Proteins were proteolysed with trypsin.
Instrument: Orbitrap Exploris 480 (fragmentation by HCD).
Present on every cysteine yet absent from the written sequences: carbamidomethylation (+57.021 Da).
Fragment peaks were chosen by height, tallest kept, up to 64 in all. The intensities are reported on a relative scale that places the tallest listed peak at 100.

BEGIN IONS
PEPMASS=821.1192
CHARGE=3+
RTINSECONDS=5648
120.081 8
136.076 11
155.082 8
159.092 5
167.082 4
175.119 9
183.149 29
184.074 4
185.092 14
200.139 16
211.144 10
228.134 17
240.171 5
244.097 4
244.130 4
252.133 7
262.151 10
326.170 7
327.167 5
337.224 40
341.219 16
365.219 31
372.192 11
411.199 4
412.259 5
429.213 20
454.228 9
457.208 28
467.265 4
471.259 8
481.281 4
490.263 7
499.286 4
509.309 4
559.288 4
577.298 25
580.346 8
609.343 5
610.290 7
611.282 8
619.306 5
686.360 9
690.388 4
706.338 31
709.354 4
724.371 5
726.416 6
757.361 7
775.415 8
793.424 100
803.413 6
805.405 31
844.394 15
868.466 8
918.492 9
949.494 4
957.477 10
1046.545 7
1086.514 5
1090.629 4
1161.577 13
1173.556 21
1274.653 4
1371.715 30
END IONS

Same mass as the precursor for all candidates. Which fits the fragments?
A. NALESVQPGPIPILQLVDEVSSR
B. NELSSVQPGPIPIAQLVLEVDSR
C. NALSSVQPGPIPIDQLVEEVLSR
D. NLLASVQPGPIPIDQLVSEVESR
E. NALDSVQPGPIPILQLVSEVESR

D = NLLASVQPGPIPIDQLVSEVESR. How many b and y ions match? 3 for A, 3 for B, 2 for C, 19 for D and 8 for E.

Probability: 0.99
What each peak is:
y6: 706.338
internal PGPI: 365.219
y7: 805.405
y12: 1371.715
b2: 228.134
a2: 200.139
b3: 341.219
y10: 1161.577
y2: 262.151
y8: 918.492
internal PIDQ: 454.228
y1: 175.119
y12 2+: 686.360
b6-H2O: 580.346
y16 2+: 868.466
y9: 1046.545
internal PID: 326.170
internal PGP: 252.133
y4: 490.263
b7: 726.416
y5: 619.306
b4: 412.259
b5-H2O: 481.281
b11: 1090.629
b5: 499.286
y11: 1274.653